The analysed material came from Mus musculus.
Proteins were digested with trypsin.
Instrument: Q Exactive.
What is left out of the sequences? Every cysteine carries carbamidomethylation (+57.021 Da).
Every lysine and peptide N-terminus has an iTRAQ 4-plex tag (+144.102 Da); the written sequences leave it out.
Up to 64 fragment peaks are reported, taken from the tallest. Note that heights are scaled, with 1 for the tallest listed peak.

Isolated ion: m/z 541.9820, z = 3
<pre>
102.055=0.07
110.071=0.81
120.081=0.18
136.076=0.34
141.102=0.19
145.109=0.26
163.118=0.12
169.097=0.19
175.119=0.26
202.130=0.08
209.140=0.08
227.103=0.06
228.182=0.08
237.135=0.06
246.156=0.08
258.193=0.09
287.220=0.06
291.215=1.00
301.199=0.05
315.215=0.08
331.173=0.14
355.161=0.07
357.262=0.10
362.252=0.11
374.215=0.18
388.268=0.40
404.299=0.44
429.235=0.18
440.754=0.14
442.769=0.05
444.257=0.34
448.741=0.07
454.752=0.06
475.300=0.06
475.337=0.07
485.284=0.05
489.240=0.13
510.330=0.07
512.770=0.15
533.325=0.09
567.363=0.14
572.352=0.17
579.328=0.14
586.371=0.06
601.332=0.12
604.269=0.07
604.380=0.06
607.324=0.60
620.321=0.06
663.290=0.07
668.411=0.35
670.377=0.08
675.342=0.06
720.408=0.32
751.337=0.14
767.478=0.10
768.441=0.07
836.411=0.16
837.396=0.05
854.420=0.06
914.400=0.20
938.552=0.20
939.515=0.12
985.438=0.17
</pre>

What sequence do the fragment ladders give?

In neutral form, the 3+ precursor at m/z 541.9820 has a mass of 1622.924 Da.

Stepping through the y ions from the C-terminus, beginning from water plus a proton (19.018):
y1 291.215: +272.197 = K(+144.10)
y2 404.299: +113.084 = L/I
y3 567.363: +163.064 = Y
y4 668.411: +101.048 = T
y5 767.478: +99.067 = V
Interval from the last y ion to the full peptide (MH+): 856.45 = a gap (residues unknown)

b ions read from the N-terminal end; the starting point is a proton (1.007):
b? 331.173: +330.166 = possibly W, or A + D, or E + G, after taking off the terminal +144.10 (order not shown)
b? 444.257: +113.084 = L/I
b? 607.324: +163.067 = Y
b? 720.408: +113.084 = L/I

The complement of y 767.478 lies 137.05 from b 720.408: H

Putting the steps together: [330.166 Da]LYLHVTYLK. This is not a full sequence. Any L could be I.

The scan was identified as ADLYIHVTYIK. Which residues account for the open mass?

The gap of 330.166 is [iTRAQ4plex]-AD, calculated 330.166.
The whole peptide comes to 1622.928 Da, against 1622.924 measured.

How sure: 99%
Annotated peaks: 291.215 y_1 | 404.299 y_2 | 567.363 y_3 | 668.411 y_4 | 767.478 y_5 | 331.173 b_2 | 444.257 b_3 | 607.324 b_4 | 720.408 b_5 | 429.235 b_6 2+ | 579.328 a_4 | 209.140 internal-HV-CO | 237.135 internal-HV | 110.071 immonium H | 136.076 immonium Y | 145.109 cleaved tag